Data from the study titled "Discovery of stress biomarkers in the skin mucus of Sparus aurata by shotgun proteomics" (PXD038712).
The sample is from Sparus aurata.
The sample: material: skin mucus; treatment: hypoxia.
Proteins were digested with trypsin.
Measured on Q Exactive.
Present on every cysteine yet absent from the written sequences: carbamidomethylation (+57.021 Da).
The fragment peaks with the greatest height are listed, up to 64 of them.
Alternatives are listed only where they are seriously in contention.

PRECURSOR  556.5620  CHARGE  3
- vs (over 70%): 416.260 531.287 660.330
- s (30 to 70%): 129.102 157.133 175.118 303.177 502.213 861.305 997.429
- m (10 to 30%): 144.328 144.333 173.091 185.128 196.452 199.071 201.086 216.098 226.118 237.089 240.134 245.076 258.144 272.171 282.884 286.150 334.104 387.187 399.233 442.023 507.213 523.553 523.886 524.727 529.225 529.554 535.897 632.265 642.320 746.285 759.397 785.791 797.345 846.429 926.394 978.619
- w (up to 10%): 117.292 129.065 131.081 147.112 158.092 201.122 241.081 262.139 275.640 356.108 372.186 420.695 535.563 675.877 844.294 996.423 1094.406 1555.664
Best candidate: KEEDEDDM(ox)EDLQR (0.99)
Modifications: oxidation on M8 | Precursor error: +0.8 ppm | Share of listed intensity explained: 47% | Bond coverage: 10 of 12 | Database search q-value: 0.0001 | From protein: Charged multivesicular body protein 4Bb (LOC115585719, A0A671VWL8) | Protein positions: 204-216
Ion assignments:
158.092,y1-NH3
175.118,y1
240.134,b2-H2O
245.076,int ED
258.144,b2
286.150,y2-NH3
303.177,y2
387.187,b3
399.233,y3-NH3
416.260,y3
502.213,b4
531.287,y4
642.320,y5-H2O
660.330,y5
746.285,b6
861.305,b7